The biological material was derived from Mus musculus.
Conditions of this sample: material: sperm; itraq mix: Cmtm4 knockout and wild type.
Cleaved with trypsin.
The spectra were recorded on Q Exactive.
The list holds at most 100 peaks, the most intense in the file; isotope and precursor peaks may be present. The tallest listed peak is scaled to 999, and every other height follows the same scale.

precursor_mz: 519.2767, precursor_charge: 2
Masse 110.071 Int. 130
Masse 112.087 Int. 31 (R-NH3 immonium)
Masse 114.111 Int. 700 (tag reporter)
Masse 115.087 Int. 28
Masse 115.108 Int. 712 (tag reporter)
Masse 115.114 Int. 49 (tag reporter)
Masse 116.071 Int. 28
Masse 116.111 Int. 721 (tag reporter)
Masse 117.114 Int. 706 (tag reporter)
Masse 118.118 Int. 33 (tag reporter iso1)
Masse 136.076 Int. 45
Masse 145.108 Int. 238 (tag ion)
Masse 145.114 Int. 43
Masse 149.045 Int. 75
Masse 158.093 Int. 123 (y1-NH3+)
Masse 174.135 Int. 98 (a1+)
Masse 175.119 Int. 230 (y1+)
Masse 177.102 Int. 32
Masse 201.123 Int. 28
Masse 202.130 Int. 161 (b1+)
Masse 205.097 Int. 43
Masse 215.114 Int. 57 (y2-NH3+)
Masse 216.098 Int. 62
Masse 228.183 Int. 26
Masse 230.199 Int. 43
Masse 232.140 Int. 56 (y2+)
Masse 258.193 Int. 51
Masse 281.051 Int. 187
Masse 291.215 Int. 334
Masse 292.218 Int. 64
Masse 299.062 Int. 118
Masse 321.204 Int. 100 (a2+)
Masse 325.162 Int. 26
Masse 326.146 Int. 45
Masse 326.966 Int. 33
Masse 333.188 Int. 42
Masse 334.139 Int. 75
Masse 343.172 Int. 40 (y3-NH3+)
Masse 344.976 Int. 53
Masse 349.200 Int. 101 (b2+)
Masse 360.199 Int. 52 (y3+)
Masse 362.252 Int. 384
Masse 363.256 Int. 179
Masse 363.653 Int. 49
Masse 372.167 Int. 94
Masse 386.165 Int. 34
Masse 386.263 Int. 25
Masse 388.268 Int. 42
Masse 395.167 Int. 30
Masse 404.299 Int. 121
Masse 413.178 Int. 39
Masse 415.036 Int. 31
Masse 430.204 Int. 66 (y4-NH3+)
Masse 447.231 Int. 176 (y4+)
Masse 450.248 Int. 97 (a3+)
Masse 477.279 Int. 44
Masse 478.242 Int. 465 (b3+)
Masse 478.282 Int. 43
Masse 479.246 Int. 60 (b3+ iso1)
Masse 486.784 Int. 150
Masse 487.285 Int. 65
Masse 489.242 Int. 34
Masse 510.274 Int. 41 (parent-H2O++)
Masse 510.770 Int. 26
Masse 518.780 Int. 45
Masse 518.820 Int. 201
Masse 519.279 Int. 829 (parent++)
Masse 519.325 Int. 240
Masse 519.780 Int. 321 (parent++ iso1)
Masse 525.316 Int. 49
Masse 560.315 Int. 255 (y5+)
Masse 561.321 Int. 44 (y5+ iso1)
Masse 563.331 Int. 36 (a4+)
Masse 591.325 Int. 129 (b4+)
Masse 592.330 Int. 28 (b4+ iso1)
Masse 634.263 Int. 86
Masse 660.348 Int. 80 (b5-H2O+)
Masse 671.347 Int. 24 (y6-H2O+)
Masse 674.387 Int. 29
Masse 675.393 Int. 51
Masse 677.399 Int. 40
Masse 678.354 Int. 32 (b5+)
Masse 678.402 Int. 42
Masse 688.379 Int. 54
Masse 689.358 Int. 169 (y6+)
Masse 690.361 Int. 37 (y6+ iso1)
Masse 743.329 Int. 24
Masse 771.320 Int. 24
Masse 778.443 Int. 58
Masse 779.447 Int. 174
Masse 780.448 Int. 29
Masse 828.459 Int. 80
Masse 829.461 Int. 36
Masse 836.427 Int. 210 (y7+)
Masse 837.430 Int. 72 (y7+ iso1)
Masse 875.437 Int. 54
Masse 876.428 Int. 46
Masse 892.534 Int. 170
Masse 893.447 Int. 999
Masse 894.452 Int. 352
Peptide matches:
1. (itraq4)-GFEISQGR - confident
Mods: an iTRAQ 4-plex tag on the N-terminus | Error: -3.4 ppm | Intensity explained: 56% | Cleavages seen: 7 of 7 | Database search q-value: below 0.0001 | From protein: Acyl-CoA dehydrogenase family member 11 (Acad11, Q80XL6) | Species: Mus musculus